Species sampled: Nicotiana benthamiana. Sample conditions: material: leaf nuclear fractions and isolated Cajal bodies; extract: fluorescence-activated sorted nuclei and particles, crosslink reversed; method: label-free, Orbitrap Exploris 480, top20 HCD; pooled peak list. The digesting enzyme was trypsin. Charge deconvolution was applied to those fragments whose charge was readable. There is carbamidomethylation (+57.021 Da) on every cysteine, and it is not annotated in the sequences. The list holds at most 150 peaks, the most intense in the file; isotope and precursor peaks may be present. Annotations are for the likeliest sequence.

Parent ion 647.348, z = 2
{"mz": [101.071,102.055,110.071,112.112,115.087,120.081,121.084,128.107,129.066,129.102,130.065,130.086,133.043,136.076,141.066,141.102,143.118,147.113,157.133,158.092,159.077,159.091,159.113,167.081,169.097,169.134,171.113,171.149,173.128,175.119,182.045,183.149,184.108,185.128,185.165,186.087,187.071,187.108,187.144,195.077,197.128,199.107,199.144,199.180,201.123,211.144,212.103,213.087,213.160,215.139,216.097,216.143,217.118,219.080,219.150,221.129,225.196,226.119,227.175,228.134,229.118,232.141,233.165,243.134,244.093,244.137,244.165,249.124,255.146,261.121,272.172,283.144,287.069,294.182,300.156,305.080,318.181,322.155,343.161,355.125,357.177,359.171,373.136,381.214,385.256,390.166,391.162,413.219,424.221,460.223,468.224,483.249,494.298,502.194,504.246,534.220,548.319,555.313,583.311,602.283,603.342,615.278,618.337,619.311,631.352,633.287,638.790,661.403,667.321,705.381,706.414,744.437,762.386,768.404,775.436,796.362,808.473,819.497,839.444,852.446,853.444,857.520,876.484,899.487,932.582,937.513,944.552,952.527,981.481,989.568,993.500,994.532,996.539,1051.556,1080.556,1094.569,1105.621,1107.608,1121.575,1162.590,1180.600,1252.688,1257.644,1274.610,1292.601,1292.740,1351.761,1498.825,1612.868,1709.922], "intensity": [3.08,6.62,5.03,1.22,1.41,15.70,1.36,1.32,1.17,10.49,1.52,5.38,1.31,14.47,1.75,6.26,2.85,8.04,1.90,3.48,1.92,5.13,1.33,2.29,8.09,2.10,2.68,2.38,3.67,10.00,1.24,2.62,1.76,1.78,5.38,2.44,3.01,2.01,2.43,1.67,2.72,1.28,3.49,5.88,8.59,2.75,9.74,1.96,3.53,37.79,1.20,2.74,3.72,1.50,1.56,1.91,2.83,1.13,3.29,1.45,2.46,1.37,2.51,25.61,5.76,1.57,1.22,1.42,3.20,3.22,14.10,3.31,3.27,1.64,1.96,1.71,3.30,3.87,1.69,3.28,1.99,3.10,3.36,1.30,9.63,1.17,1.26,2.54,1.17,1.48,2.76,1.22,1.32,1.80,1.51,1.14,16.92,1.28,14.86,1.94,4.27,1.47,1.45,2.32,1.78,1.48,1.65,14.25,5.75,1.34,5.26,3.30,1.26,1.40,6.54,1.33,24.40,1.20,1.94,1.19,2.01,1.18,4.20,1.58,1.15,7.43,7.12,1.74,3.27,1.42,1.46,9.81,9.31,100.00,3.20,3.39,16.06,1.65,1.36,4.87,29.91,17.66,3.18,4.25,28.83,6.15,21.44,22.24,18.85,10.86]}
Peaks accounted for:
- 102.055: Imm-E
- 120.081: Imm-F
- 121.084: Imm-F 13C
- 136.076: Imm-Y
- 158.092: y1-NH3
- 159.077: int. EG-CO
- 175.119: y1
- 183.149: int. LP-CO
- 187.071: int. EG
- 211.144: int. LP
- 215.139: a2
- 216.143: a2 13C
- 243.134: b2
- 244.093: int. EGG
- 244.137: b2 13C
- 255.146: y2-NH3
- 272.172: y2
- 300.156: b3
- 357.177: b4
- 373.136: int. EGGE
- 385.256: y3
- 391.162: int. GGEF
- 424.221: int. FLY
- 548.319: y4
- 615.278: b6-H2O
- 633.287: b6
- 661.403: y5
- 808.473: y6
- 937.513: y7
- 994.532: y8
- 1051.556: y9
- 1162.590: y10-H2O
- 1180.600: y10
Likeliest peptide: IEGGEFLYLPR (prob. 99%)
Modifications: none | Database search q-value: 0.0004 | Measured neutral mass: 1292.681 Da | Order not fixed by the main ion series: none